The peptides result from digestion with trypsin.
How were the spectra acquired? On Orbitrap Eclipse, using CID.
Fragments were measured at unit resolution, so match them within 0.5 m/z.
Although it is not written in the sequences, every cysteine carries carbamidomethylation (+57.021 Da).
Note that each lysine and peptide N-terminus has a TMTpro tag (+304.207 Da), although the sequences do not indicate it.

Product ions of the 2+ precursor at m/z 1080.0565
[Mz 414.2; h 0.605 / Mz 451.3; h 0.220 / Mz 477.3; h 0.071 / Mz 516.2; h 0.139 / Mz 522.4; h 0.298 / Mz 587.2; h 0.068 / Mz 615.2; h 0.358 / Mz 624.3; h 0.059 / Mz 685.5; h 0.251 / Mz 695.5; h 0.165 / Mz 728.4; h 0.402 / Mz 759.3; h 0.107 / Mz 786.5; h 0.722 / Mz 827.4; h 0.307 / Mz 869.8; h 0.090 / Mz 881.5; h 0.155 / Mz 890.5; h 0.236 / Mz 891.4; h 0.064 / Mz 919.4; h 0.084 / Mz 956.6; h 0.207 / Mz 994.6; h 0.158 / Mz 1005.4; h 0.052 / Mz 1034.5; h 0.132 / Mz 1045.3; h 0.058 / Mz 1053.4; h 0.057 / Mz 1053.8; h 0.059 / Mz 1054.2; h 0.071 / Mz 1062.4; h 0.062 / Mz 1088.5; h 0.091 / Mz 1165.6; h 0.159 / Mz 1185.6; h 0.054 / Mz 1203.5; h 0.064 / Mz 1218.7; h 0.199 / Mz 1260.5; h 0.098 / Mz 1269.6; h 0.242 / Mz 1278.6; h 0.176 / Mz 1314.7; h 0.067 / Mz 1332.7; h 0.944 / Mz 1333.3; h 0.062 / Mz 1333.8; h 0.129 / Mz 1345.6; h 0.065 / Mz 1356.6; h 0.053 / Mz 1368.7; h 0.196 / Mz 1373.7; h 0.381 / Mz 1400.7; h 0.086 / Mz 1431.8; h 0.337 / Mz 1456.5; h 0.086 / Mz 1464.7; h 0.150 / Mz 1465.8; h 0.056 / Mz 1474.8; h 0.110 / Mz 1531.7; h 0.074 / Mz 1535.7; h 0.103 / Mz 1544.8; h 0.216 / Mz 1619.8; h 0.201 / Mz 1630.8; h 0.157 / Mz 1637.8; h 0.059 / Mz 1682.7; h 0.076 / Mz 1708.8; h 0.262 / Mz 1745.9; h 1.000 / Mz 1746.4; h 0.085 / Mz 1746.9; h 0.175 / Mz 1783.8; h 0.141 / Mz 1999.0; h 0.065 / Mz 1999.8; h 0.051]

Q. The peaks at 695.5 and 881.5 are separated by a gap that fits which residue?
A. The residue matching the gap of 186.0 is tryptophan (W), residue mass 186.1.

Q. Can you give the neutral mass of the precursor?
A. Taking the proton mass 1.00728 off the m/z and then multiplying by 2 gives 2158.098 Da.

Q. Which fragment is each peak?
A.
  1745.9 b12
  414.2 y4
  1269.6 b8
  890.5 y8
  1368.7 b9
  1278.6 y11
  695.5 b4
  1165.6 y10
  994.6 b6
  1630.8 b11
  881.5 b5
  1464.7 y12
  1783.8 y15
  759.3 y13-H2O^2
  1535.7 y13
  1260.5 y11-H2O
  1682.7 y14
  1531.7 b10
  477.3 b2
  891.4 y8 M+1
  624.3 b3
  1465.8 y12 M+1

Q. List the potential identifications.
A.
  ATFAWLCDVYVDPAAR | strong

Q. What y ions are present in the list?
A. y4, y8, y10, y11, y12, y13, y14 and y15.

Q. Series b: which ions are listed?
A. b2, b3, b4, b5, b6, b8, b9, b10, b11 and b12.

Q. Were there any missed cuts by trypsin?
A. Missed sites: 0.